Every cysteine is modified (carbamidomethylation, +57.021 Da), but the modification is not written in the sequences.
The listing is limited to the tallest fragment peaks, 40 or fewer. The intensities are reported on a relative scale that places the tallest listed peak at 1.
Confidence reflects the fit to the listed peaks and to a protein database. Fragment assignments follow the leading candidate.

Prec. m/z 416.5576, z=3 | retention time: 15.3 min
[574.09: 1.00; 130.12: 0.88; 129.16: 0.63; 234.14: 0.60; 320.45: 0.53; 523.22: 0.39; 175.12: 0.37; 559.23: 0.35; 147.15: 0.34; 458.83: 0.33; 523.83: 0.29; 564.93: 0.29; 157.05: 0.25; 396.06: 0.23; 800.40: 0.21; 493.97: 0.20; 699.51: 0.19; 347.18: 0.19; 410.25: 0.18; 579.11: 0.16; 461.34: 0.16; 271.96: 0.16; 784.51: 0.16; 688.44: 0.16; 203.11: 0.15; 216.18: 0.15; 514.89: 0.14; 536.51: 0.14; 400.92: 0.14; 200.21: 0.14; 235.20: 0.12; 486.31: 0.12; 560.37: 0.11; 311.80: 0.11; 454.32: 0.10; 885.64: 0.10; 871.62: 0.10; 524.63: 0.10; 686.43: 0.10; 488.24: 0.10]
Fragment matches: 147.15 y1, 234.14 y2, 347.18 y3, 461.34 y4, 458.83 y8^2, 523.22 y9^2, 574.09 y10^2, 203.11 b2, 488.24 b4, 559.23 b5, 688.44 b6, 129.16 y1-18, 130.12 y1-17, 216.18 y2-18, 564.93 y10-18^2, 175.12 a2
Candidates, best first:
1) TTERAEVNLSK - 0.99
Monoisotopic mass: 1246.6517 Da | Share of listed intensity explained: 60% | Backbone bonds with an ion: 10 of 10 | Residues whose order the peaks leave open: none

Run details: Sample from Methylorubrum extorquens PA1. Recorded for this sample: strain: PA1; material: bacterial cells; setting: in planta (Arabidopsis thaliana phyllosphere). Protease for the digest: trypsin. These are HCD spectra acquired on Orbitrap Fusion. Fragments were measured at unit resolution, so match them within 0.5 m/z.